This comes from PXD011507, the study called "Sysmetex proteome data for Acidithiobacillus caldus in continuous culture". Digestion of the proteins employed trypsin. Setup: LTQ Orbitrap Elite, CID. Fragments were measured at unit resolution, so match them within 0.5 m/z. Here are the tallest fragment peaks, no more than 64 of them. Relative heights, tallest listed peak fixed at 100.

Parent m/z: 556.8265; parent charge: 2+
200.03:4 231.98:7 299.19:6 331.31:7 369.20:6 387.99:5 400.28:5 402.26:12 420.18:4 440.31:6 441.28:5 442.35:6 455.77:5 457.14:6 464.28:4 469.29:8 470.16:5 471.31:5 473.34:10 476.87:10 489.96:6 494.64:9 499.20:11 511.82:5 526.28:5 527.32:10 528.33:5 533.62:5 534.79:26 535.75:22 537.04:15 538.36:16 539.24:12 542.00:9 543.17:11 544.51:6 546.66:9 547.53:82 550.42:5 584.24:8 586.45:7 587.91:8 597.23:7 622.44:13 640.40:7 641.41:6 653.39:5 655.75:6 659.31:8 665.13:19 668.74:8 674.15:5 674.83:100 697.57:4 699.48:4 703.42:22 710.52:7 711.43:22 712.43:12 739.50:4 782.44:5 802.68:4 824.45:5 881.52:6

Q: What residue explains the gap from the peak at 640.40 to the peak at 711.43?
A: The distance between the peaks is 71.03, which fits the residue mass of alanine (A), 71.04.

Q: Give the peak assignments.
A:
y3: 331.31
y4: 402.26
y5: 473.34
y6: 586.45
y7: 699.48
b6: 527.32
b7: 640.40
b8: 711.43
b9: 782.44
b7-H2O: 622.44
p-H2O 2+: 547.53
b8 isotope: 712.43

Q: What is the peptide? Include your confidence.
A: AAAEAILAAVGR
Match confidence: 99%

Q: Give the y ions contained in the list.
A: y3, y4, y5, y6 and y7.

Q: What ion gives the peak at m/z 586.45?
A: The identity of the m/z 586.45 peak is y6: the last 6 residues (LAAVGR), charge 1+.